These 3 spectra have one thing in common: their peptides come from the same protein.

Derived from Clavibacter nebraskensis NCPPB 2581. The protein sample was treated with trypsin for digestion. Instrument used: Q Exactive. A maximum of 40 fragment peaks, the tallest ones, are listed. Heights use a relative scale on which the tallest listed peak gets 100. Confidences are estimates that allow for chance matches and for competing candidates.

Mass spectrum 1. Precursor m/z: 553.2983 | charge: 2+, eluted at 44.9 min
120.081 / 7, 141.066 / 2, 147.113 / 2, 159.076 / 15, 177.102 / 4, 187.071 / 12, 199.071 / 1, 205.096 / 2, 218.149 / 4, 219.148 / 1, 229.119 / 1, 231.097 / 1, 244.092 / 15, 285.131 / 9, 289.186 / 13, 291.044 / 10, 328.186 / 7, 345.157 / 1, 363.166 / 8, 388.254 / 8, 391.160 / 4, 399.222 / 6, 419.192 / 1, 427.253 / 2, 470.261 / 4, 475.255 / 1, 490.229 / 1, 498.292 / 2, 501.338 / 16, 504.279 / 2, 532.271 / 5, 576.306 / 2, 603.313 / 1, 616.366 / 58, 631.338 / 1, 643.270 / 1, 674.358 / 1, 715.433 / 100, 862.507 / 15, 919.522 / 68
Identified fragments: 120.081: F immonium; 147.113: y1; 159.076: a2; 177.102: int(GF-CO); 187.071: b2; 205.096: int(GF); 218.149: y2; 229.119: int(DL); 244.092: b3; 289.186: y3; 328.186: int(VDL); 363.166: a4; 388.254: y4; 391.160: b4; 399.222: int(DLVA); 419.192: int(GFVD); 427.253: int(VDLV); 475.255: int(FVDL); 490.229: b5; 501.338: y5; 616.366: y6; 715.433: y7; 862.507: y8; 919.522: y9
Ranking:
- DAGFVDLVAAK, secure

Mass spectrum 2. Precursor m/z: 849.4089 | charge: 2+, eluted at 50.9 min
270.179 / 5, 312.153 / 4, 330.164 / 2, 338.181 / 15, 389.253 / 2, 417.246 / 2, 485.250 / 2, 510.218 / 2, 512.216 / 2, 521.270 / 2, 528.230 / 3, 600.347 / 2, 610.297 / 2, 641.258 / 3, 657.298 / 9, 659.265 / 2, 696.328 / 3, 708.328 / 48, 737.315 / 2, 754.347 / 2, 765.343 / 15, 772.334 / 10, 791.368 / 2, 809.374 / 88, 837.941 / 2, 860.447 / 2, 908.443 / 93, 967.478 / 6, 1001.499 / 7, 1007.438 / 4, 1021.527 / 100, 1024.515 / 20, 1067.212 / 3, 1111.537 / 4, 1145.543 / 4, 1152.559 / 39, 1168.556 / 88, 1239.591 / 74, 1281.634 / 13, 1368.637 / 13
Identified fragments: 312.153: b3-H2O; 330.164: b3; 338.181: y2; 528.230: b5-H2O; 659.265: b6-H2O; 708.328: y6; 791.368: y7-H2O; 809.374: y7; 908.443: y8; 1021.527: y9; 1152.559: y10; 1239.591: y11; 1368.637: y12
Ranking:
- ESLESMLVTPTGDYR, secure
Likely co-fragmented peptide: GVIFIGSGPYSVYNPK (2+, m/z 849.45): 270.179: b3; 417.246: b4; 521.270: y4; 967.478: y8; 1111.537: y10; 1168.556: y11; 1281.634: y12

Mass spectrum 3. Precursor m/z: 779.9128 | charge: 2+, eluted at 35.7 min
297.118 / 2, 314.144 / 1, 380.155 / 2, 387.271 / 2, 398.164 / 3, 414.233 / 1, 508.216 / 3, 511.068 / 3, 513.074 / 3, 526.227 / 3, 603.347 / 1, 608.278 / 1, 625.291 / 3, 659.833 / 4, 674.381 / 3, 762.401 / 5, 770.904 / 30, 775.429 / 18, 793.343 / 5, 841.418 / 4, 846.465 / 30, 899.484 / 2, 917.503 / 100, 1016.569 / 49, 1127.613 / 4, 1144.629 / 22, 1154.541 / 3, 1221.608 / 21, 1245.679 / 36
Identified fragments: 297.118: b3-NH3; 314.144: b3; 387.271: y3; 398.164: b4-NH3; 526.227: b5-NH3; 603.347: y5; 625.291: b6-NH3; 674.381: y6; 770.904: prec-H2O^2; 775.429: y7; 846.465: y8; 899.484: y9-H2O; 917.503: y9; 1016.569: y10; 1144.629: y11; 1154.541: b12-H2O; 1245.679: y12
Ranking:
- QGQTQVAATATDLVR, secure

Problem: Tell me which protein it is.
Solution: Extracellular nuclease (CMN_00751, A0AAI9EJP9).

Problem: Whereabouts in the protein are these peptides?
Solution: QGQTQVAATATDLVR (138-152), ESLESMLVTPTGDYR (173-187), DAGFVDLVAAK (534-544).

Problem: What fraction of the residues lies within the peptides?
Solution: That is 41 of 715 residues, so 6%.